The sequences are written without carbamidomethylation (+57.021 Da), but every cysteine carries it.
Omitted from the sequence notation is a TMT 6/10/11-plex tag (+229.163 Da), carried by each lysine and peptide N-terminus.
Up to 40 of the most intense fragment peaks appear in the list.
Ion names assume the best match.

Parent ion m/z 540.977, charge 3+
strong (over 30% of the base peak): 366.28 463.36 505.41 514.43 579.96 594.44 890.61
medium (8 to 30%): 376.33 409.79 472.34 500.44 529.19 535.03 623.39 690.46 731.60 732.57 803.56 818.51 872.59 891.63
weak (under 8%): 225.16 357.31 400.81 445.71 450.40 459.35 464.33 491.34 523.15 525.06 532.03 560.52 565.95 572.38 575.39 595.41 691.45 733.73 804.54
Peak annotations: y1 at 376.33; y2 at 463.36; y3 at 594.44; y4 at 731.60; y4^2 at 366.28; y5 at 818.51; y5^2 at 409.79; y8^2 at 575.39; b2 at 472.34; b4 at 690.46; b5 at 803.56; b6 at 890.61; b7^2 at 514.43; b8^2 at 579.96; b9^2 at 623.39; y5-H2O^2 at 400.81; b6-H2O at 872.59; b7-H2O^2 at 505.41; precursor-H2O^3 at 535.03; y2+i at 464.33; y3+i at 595.41; b4+i at 691.45; b5+i at 804.54; b6+i at 891.63
Sequence: LEAFISHMSK
Confidence: 0.99
Competing matches: nothing close
Mods: only the fixed ones; Formula: C68[13C]8H123N15[15N]2O19S; Monoisotopic mass: 1619.9111 Da; Backbone bonds with an ion: 7 of 9; Protein: 2-phosphoxylose phosphatase 1 (PXYLP1, Q8TE99); Protein positions: 129-138; Neutral mass: 1619.909 Da; Residues whose order the peaks leave open: L1-E2, A3-F4

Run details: The sample was prepared from Homo sapiens. Urea lysis, reduction/alkylation, methanol/chloroform precipitation, LysC/trypsin digestion, TMT 11-plex labelling, high-pH reversed-phase fractionation into 24 pooled fractions; nanoLC 190 min gradient on Orbitrap Fusion Lumos. Sample conditions: run type: fraction series; strain: Jurkat; material: cells; health: T-cell acute lymphoblastic leukemia cell line; time: 4 hours; tmt channels: vehicle (DMSO) x3, ALV1 1 µM, ALV2 1 µM; fraction: 21. enzyme=trypsin. Instrument: Orbitrap Fusion Lumos; fragmentation: CID. MS2 resolution: low (0.5 m/z tolerance).